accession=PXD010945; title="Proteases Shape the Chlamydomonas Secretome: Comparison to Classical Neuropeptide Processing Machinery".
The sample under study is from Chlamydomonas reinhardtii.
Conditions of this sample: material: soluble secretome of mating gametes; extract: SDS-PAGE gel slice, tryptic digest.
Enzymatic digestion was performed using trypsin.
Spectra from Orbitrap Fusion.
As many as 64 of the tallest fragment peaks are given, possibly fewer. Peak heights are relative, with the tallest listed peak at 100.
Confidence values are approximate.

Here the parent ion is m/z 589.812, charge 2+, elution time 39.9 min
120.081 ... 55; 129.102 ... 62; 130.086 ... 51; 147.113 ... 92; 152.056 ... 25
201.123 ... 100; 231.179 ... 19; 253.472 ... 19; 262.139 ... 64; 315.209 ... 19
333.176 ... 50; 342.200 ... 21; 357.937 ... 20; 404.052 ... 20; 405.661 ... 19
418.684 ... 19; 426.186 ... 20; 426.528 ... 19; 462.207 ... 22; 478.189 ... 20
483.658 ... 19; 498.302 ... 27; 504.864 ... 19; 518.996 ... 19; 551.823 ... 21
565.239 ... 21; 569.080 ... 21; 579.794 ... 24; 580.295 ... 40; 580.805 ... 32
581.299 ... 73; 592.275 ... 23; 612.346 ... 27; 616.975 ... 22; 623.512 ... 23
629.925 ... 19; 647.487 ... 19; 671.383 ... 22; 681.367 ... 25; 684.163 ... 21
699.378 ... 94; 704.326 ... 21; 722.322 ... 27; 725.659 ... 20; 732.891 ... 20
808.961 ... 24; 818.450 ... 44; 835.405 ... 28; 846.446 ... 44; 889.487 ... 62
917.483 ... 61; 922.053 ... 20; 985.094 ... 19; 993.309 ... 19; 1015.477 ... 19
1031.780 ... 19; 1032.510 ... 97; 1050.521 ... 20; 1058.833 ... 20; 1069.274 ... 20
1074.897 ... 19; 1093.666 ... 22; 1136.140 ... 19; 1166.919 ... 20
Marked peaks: 1032.510 = b(9) | 699.378 = b(6) | 147.113 = y(1) | 581.299 = precursor-17^2 | 262.139 = y(2) | 889.487 = a(8) | 129.102 = y(1)-18 | 917.483 = b(8) | 120.081 = imm(F) | 130.086 = y(1)-17 | 333.176 = y(3) | 846.446 = b(7) | 818.450 = a(7) | 580.805 = precursor-18^2 | 612.346 = b(5) | 498.302 = b(4) | 681.367 = b(6)-18 | 671.383 = a(6) | 342.200 = int. LVE | 478.189 = int. ENSF | 1015.477 = b(9)-17
Candidates: {"RLVENSFADK": "99%"}
Modifications: none
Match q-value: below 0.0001
Source protein: acetylornithine transaminase (ARG9, A8J933)
Protein positions: 140-149